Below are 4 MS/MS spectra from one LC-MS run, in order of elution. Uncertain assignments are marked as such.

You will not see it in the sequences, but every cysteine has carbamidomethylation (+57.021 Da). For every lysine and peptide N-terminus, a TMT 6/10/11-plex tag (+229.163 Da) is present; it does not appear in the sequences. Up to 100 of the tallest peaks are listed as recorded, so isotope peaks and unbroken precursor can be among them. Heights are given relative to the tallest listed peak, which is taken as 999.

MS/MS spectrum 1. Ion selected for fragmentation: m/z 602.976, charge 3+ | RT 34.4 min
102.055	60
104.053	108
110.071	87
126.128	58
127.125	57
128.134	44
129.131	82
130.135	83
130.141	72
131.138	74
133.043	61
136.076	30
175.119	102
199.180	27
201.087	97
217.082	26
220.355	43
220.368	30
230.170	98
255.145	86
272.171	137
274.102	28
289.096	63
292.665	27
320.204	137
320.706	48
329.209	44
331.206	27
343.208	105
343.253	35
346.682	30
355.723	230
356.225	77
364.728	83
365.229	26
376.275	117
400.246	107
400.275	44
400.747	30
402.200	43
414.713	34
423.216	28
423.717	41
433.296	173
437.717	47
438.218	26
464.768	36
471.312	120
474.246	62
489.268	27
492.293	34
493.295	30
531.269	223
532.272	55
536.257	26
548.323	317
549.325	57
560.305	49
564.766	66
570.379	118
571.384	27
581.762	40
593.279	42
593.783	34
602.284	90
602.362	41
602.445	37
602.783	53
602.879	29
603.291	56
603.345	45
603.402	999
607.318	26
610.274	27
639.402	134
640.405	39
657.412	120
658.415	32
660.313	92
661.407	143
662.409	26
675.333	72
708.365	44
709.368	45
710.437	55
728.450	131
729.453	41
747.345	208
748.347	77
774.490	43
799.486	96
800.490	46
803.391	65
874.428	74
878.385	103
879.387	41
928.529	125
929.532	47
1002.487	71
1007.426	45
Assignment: VAAVSAAEMSEGMAPR via the M+1 peak
Confidence: 99%
Calculated mass: 1804.9014 Da
Bonds covered: 14 of 15
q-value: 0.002
Peak assignments: {"102.06": "immonium E", "104.05": "immonium M", "126.13": "reporter ion", "127.13": "reporter ion", "128.13": "reporter ion", "129.13": "reporter ion", "130.14": "reporter ion", "130.14": "reporter ion", "131.14": "reporter ion", "175.12": "y1", "230.17": "intact tag", "255.15": "y2-NH3", "272.17": "y2", "274.10": "SEG internal", "343.21": "y3", "400.28": "b2", "471.31": "b3", "474.25": "y4", "531.27": "y5", "532.27": "y5 iso1", "570.38": "b4", "571.38": "b4 iso1", "639.40": "b5-H2O", "640.41": "b5-H2O iso1", "657.41": "b5", "658.42": "b5 iso1", "660.31": "y6", "710.44": "b6-H2O", "728.45": "b6", "729.45": "b6 iso1", "747.35": "y7", "748.35": "y7 iso1", "799.49": "b7", "800.49": "b7 iso1", "878.39": "y8", "879.39": "y8 iso1", "928.53": "b8", "929.53": "b8 iso1", "1007.43": "y9"}

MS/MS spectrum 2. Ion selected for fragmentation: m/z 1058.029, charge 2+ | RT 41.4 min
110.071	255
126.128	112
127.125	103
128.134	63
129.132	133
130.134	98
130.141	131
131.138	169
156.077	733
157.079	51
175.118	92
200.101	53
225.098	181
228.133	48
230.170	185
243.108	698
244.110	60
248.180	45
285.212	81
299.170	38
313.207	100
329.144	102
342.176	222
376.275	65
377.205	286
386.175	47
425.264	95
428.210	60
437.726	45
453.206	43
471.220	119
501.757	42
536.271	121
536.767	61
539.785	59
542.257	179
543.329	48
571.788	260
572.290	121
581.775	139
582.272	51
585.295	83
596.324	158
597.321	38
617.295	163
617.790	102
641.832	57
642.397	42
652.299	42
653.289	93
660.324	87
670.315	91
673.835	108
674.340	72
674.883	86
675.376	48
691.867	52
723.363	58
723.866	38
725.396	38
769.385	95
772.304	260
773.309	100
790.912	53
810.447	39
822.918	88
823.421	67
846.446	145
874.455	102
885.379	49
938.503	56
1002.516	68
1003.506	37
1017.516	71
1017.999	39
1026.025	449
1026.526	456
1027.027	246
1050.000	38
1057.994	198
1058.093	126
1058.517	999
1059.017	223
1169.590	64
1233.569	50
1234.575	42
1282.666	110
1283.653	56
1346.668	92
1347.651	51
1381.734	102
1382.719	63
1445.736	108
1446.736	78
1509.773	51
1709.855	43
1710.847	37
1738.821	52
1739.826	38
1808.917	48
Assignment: M[Oxidation]PADTLQCALVQAEVSH
Confidence: 99%
Calculated mass: 2114.0339 Da
Bonds covered: 12 of 16
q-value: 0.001
Cleavage: one end was not made by the enzyme
Peak assignments: {"110.07": "immonium H", "126.13": "reporter ion", "127.13": "reporter ion", "128.13": "reporter ion", "129.13": "reporter ion", "130.13": "reporter ion", "130.14": "reporter ion", "131.14": "reporter ion", "156.08": "y1", "157.08": "y1 iso1", "200.10": "QA internal", "225.10": "y2-H2O", "228.13": "VQ internal", "230.17": "intact tag", "243.11": "y2", "244.11": "y2 iso1", "299.17": "VQA internal", "329.14": "QAE internal", "342.18": "y3", "377.21": "b1", "428.21": "VQAE internal", "453.21": "y4-H2O", "471.22": "y4", "542.26": "y5", "596.32": "b4-CH4SO", "597.32": "b4-CH4SO iso1", "652.30": "y6-H2O", "653.29": "y6-NH3", "660.32": "b4", "670.32": "y6", "769.39": "y7", "874.46": "b6", "1002.52": "b7", "1026.03": "prec-CH4SO++", "1026.53": "prec-CH4SO++ iso1", "1027.03": "prec-CH4SO++ iso2", "1233.57": "b9", "1234.58": "b9 iso1", "1282.67": "b10-CH4SO", "1346.67": "b10", "1381.73": "b11-CH4SO", "1445.74": "b11", "1446.74": "b11 iso1", "1738.82": "y16", "1739.83": "y16 iso1"}

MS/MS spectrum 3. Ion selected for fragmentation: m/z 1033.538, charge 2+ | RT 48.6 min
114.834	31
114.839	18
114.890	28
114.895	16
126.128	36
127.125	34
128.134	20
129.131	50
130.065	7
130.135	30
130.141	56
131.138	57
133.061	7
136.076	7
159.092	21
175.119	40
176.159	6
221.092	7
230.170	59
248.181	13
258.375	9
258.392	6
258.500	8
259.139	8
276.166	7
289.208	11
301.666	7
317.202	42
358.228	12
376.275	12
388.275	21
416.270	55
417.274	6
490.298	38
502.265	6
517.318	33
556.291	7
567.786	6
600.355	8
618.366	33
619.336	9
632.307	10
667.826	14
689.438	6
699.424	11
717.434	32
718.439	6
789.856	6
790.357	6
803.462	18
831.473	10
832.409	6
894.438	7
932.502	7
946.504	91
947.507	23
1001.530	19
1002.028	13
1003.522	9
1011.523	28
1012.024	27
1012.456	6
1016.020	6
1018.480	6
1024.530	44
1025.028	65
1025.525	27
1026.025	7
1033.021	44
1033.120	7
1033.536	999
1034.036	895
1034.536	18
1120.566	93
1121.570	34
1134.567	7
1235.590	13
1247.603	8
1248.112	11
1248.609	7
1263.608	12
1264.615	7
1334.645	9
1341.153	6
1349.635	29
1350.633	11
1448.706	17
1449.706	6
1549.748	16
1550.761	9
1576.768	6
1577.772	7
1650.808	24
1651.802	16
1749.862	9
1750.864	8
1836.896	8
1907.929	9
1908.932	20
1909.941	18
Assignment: SVTTVNDGMEALETLTR
Confidence: 99%
Calculated mass: 2065.0564 Da
Bonds covered: 15 of 16
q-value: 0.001
Cleavage: one end was not made by the enzyme
Peak assignments: {"126.13": "reporter ion", "127.13": "reporter ion", "128.13": "reporter ion", "129.13": "reporter ion", "130.14": "reporter ion", "130.14": "reporter ion", "131.14": "reporter ion", "175.12": "y1", "230.17": "intact tag", "259.14": "y2-NH3", "276.17": "y2", "289.21": "a1", "317.20": "b1", "388.28": "a2", "416.27": "b2", "417.27": "b2 iso1", "490.30": "y4", "517.32": "b3", "600.36": "b4-H2O", "618.37": "b4", "619.34": "y5", "689.44": "a5", "699.42": "b5-H2O", "717.43": "b5", "718.44": "b5 iso1", "803.46": "y7", "831.47": "b6", "932.50": "y8", "946.50": "b7", "947.51": "b7 iso1", "1003.52": "b8", "1024.53": "prec-H2O++", "1025.03": "prec-NH3++", "1025.53": "prec-NH3++ iso1", "1026.03": "prec-NH3++ iso2", "1033.54": "prec++", "1034.04": "prec++ iso1", "1034.54": "prec++ iso2", "1120.57": "y10", "1121.57": "y10 iso1", "1134.57": "b9", "1235.59": "y11", "1263.61": "b10", "1264.62": "b10 iso1", "1334.65": "b11", "1349.64": "y12", "1350.63": "y12 iso1", "1448.71": "y13", "1449.71": "y13 iso1", "1549.75": "y14", "1550.76": "y14 iso1", "1576.77": "b13", "1577.77": "b13 iso1", "1650.81": "y15", "1651.80": "y15 iso1", "1749.86": "y16", "1750.86": "y16 iso1"}

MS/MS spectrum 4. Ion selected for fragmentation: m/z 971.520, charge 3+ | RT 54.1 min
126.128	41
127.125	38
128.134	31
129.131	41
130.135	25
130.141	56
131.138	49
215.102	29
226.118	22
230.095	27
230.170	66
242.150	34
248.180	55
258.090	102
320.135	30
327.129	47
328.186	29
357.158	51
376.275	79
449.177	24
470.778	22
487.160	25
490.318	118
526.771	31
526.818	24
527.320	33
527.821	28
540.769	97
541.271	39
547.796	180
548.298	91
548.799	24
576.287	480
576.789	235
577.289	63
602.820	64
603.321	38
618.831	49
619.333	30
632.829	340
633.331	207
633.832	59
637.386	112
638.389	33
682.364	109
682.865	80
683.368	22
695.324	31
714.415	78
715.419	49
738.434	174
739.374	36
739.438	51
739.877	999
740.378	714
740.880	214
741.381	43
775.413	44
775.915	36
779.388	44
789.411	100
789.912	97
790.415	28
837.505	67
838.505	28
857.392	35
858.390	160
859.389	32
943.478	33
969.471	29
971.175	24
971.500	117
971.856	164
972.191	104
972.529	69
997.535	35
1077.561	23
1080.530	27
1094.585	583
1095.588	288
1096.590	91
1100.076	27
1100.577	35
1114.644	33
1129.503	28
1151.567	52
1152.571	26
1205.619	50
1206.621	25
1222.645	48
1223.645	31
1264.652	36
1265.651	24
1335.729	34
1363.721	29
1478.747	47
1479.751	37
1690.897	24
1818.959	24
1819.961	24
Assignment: Q[Ammonia-loss]AHETPGFALVDVLQPCVTFNK
Confidence: 65%
Peak assignments: {"126.13": "reporter ion", "127.13": "reporter ion", "128.13": "reporter ion", "129.13": "reporter ion", "130.14": "reporter ion", "130.14": "reporter ion", "131.14": "reporter ion", "215.10": "VD internal", "226.12": "QP internal", "230.10": "PC-CO internal", "230.17": "intact tag", "242.15": "LQ internal", "258.09": "PC internal", "328.19": "LVD internal", "357.16": "PCV internal", "376.28": "y1", "490.32": "y2", "540.77": "b8++", "541.27": "b8++ iso1", "547.80": "y7++", "548.30": "y7++ iso1", "548.80": "y7++ iso2", "576.29": "b9++", "576.79": "b9++ iso1", "577.29": "b9++ iso2", "602.82": "y8-H2O++", "603.32": "y8-H2O++ iso1", "632.83": "b10++", "633.33": "b10++ iso1", "633.83": "b10++ iso2", "637.39": "y3", "638.39": "y3 iso1", "682.36": "b11++", "682.87": "b11++ iso1", "683.37": "b11++ iso2", "738.43": "y4", "739.44": "y4 iso1", "739.88": "b12++", "740.38": "b12++ iso1", "740.88": "b12++ iso2", "741.38": "b12++ iso3", "775.41": "y11++", "775.92": "y11++ iso1", "779.39": "b5", "789.41": "b13++", "789.91": "b13++ iso1", "790.42": "b13++ iso2", "837.51": "y5", "838.51": "y5 iso1", "997.54": "y6", "1077.56": "y7-NH3", "1080.53": "b8", "1094.59": "y7", "1095.59": "y7 iso1", "1096.59": "y7 iso2", "1151.57": "b9", "1152.57": "b9 iso1", "1205.62": "y8-NH3", "1206.62": "y8-NH3 iso1", "1222.65": "y8", "1223.65": "y8 iso1", "1264.65": "b10", "1265.65": "b10 iso1", "1335.73": "y9", "1363.72": "b11", "1478.75": "b12", "1479.75": "b12 iso1", "1690.90": "b14", "1818.96": "b15", "1819.96": "b15 iso1"}

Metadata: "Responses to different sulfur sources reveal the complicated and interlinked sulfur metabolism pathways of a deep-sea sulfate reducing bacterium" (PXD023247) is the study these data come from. The analysed material came from Oceanidesulfovibrio marinus. Conditions of this sample: run type: fraction series; strain: CS1; material: cells. The digest was prepared with trypsin. Spectra from Q Exactive Plus, fragmentation method HCD.